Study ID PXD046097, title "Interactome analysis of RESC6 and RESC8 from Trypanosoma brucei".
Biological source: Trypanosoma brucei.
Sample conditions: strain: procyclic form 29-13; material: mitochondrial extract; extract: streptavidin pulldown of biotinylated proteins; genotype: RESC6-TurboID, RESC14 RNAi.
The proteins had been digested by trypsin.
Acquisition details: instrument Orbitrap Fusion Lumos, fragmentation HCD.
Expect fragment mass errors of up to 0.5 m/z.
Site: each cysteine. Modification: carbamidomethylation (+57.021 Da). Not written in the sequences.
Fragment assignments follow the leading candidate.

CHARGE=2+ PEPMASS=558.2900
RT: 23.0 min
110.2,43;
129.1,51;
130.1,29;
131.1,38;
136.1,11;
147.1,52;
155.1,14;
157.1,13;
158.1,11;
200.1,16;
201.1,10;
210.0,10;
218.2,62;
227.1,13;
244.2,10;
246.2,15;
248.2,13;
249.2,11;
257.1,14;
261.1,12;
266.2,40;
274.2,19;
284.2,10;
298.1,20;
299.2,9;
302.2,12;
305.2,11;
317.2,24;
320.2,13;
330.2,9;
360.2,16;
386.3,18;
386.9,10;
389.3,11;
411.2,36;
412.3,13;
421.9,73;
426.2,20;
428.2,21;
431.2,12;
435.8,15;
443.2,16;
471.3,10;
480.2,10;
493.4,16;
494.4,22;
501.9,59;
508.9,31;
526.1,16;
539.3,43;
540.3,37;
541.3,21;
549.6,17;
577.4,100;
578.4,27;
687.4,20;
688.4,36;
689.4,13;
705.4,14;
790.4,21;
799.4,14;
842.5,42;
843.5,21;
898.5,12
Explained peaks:
- 147.1: y1
- 218.2: y2
- 317.2: y3
- 480.2: y4
- 577.4: y5
- 705.4: y6
- 842.5: y7
- 421.9: y7 2+
- 501.9: y8 2+
- 274.2: b2
- 411.2: b3
- 539.3: b4
- 799.4: b6
- 898.5: b7
- 129.1: y1-H2O
- 200.1: y2-H2O
- 246.2: a2
- 549.6: prec-H2O 2+
- 110.2: imm. H
- 136.1: imm. Y
- 412.3: b3 iso1
- 578.4: y5 iso1
- 843.5: y7 iso1
Best candidate: LCHQPYVAK
Probability: 99%
Elemental formula: C50H78N14O13S
Monoisotopic mass: 1114.5593 Da
Precursor mass error: +5.5 ppm
Intensity explained: 52%
Bonds covered: 8 of 8
Source protein: Uncharacterized protein (Tb08.10K10.250, Q57YT8)
Protein positions: 327-335
Organism: Trypanosoma brucei
Observed mass: 1114.565 Da
Order taken from the database: none